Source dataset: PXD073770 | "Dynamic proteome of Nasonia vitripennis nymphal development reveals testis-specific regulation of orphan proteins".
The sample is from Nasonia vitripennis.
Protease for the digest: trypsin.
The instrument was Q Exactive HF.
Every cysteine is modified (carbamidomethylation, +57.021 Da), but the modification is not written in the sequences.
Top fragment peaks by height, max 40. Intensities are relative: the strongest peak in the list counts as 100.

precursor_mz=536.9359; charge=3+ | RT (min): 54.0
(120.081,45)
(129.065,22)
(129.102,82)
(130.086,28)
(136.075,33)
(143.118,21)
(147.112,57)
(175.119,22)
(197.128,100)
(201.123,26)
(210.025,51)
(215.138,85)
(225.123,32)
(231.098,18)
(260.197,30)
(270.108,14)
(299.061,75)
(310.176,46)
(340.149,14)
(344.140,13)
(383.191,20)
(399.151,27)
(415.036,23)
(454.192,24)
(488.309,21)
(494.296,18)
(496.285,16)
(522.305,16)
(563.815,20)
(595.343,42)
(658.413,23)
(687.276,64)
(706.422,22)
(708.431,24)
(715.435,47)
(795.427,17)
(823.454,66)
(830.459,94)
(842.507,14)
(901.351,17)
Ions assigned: 147.112 (y1 +K); 310.176 (y2 +Y); 494.296 (y4 +AI); 595.343 (y5 +T); 708.431 (y6 +L); 823.454 (y7 +D); 687.276 (b6); 344.140 (b6^2); 129.102 (y1-H2O); 130.086 (y1-NH3); 270.108 (internal PGD); 399.151 (internal PGDE); 136.075 (Imm-Y)
Peptide candidates: {"CKPGDEVDLTAIYK": "99%"}
Calculated monoisotopic mass: 1607.7865 Da
Mass error: -0.4 ppm
Explained intensity: 36%
Backbone bonds with an ion: 7 of 13
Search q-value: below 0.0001
Source protein: DNA replication licensing factor MCM2 (A0A7M7LQN2)
Observed mass: 1607.786 Da
Order not fixed by the main ion series: C1-E6, A11-I12